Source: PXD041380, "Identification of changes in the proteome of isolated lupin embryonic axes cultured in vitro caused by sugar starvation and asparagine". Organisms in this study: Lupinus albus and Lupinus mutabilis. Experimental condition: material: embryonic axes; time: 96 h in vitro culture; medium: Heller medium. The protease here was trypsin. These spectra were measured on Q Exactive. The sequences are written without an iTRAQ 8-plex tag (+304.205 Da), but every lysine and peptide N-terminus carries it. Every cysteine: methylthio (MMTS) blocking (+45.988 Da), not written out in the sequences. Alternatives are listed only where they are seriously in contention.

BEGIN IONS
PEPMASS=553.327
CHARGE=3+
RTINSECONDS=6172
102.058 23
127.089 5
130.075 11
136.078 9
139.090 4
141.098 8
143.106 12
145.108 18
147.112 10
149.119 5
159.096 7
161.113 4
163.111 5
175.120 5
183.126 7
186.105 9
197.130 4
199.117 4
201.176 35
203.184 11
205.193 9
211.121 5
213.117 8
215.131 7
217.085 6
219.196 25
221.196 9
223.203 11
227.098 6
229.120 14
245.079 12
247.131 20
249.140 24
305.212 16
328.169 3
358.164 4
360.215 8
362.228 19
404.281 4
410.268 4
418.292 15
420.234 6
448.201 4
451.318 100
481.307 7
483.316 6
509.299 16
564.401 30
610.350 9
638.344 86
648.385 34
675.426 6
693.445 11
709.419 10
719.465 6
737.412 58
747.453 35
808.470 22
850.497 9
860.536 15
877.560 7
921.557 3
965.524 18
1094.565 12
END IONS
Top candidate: GFEVIDEIK (prob. 0.99)
Modified residues: only the fixed ones
Share of listed intensity explained: 46%
Cleavages seen: 7 of 8
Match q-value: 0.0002
Measured neutral mass: 1656.959 Da
Stretches of unproven order: G1-F2
Peak assignments:
- y1+, 451.318
- b3+, 638.344
- b4+, 737.412
- y2+, 564.401
- y4+, 808.470
- b6+, 965.524
- b2+, 509.299
- intact tag, 305.212
- EV internal, 229.120
- b7+, 1094.565
- y3+, 693.445
- a4+, 709.419
- b5+, 850.497
- a3+, 610.350
- a2+, 481.307
- y3-H2O+, 675.426
- y5+, 921.557